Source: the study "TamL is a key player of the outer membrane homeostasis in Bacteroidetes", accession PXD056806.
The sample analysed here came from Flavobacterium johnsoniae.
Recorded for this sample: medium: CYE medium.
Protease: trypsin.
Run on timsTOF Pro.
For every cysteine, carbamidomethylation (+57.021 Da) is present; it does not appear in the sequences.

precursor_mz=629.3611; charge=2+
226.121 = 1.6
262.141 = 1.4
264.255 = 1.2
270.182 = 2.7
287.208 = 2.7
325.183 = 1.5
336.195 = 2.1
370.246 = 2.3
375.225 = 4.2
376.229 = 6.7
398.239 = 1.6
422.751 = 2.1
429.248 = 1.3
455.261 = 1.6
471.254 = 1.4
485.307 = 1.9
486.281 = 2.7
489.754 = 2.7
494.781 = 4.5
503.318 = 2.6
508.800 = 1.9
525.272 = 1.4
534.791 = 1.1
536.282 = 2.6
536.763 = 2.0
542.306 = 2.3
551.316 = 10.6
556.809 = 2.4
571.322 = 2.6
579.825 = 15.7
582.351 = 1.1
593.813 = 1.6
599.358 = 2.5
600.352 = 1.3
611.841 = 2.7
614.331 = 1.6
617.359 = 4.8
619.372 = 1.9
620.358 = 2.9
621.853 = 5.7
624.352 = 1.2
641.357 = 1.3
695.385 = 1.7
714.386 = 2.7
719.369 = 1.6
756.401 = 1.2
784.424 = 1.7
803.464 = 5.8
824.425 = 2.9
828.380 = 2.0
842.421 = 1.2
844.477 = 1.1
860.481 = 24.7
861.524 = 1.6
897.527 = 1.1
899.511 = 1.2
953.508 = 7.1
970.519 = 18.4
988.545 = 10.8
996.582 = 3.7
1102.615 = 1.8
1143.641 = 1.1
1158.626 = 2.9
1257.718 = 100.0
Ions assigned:
262.141,y2
375.225,y3
503.318,y4
617.359,y5
803.464,y7
860.481,y8
988.545,y9
494.781,y9^2
551.316,y10^2
1158.626,y11
579.825,y11^2
270.182,b3
398.239,b4
455.261,b5
641.357,b7
996.582,b10
485.307,y4-H2O
599.358,y5-H2O
970.519,y9-H2O
542.306,y10-H2O^2
571.322,y11-NH3^2
525.272,b6-NH3
370.246,a4
620.358,parent-H2O^2
1257.718,parent
429.248,int SVNK
471.254,int NKID
Rank 1: VGLQGSVNKIDK (confidence 99%)
Monoisotopic mass: 1256.7089 Da
Precursor mass error: -1.0 ppm
Share of listed intensity explained: 75%
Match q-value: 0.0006
Precursor neutral mass: 1256.708 Da
Cleavage: one end was not made by the enzyme
Order taken from the database: S6-V7, D11-K12